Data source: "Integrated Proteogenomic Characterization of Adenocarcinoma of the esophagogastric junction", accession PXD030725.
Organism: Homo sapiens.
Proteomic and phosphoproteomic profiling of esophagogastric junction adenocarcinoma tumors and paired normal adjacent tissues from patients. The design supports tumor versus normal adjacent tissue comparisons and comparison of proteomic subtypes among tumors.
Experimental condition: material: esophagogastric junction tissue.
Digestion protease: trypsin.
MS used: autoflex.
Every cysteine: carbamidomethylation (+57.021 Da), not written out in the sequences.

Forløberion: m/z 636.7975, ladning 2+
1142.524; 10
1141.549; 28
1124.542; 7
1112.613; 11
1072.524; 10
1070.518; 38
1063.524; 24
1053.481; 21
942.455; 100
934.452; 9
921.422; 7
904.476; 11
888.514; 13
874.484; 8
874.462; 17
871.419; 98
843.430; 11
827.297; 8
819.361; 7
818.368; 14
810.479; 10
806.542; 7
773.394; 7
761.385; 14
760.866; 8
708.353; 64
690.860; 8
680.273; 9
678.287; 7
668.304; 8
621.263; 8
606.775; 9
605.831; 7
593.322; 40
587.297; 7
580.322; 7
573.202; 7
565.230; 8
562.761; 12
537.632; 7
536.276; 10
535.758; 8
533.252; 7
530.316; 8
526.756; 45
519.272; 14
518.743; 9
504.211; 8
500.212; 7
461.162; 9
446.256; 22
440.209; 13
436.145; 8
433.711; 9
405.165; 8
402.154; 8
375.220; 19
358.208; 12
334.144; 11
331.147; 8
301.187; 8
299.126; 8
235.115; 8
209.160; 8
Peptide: MAQAYDFALDK
Certainty: almost certain
Mods: none | Chemical formula: C57H85N13O18S | Monoisotopic mass: 1271.5856 Da | Explained intensity: 53% | Backbone bonds with an ion: 8 of 10 | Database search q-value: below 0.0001 | Stretches of unproven order: L9-K11
Peak assignments: 331.147 -> b3 | 375.220 -> y3 | 446.256 -> y4 | 526.756 -> y9-H2O++ | 535.758 -> y9++ | 562.761 -> y10-NH3++ | 593.322 -> y5 | 680.273 -> b6 | 708.353 -> y6 | 871.419 -> y7 | 942.455 -> y8 | 1053.481 -> y9-NH3 | 1070.518 -> y9 | 1124.542 -> y10-NH3 | 1141.549 -> y10